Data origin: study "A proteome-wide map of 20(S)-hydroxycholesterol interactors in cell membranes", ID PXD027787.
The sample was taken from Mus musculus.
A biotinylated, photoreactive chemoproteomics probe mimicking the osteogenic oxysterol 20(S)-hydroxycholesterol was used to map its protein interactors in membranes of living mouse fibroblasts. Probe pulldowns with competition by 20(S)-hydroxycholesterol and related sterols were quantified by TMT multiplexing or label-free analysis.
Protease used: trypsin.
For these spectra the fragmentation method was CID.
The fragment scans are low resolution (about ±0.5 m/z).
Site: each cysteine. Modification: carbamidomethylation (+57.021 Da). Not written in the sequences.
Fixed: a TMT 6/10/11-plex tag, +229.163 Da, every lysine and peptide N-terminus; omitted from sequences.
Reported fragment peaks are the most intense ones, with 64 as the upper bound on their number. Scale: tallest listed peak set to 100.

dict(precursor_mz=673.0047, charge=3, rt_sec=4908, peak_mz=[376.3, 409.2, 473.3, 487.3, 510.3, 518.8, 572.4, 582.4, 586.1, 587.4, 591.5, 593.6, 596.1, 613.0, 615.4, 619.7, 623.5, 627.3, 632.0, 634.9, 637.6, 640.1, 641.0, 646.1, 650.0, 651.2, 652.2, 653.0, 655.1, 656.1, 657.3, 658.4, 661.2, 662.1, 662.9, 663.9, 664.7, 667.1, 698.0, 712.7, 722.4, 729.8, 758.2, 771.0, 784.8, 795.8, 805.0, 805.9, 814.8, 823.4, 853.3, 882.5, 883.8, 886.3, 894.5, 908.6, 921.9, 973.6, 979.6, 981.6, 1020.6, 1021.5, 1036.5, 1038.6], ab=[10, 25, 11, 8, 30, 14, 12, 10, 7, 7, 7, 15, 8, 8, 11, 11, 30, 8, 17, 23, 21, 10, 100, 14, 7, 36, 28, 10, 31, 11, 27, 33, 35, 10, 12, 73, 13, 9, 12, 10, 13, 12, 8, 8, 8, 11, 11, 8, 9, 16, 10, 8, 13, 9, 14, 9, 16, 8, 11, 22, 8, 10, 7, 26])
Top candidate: AEYTEASGPCVLTPHR
Probability correct: 0.99
Modifications: only the fixed ones; Formula: C84[13C]4H138N23[15N]O28S; Calculated mass: 2015.9938 Da; Error: -0.7 ppm; Bond coverage: 11 of 15; Source protein: 2-aminoethanethiol dioxygenase (Ado, Q6PDY2); Residues: 160-175; Neutral mass: 2015.992 Da; Order taken from the database: A1-Y3, T4-E5, P14-H15
Matched peaks:
- y3 +PHR, 409.2
- y4 +T, 510.3
- y5 +L, 623.5
- y6 +V, 722.4
- y7 +C, 882.5
- y8 +P, 979.6
- y9 +G, 1036.5
- y9++, 518.8
- b3 +AEY, 593.6
- b5 +TE, 823.4
- b6 +A, 894.5
- b7 +S, 981.6
- b8 +G, 1038.6
- b11++ +PCV, 698.0
- b13++ +LT, 805.0
- b15++ +PH, 921.9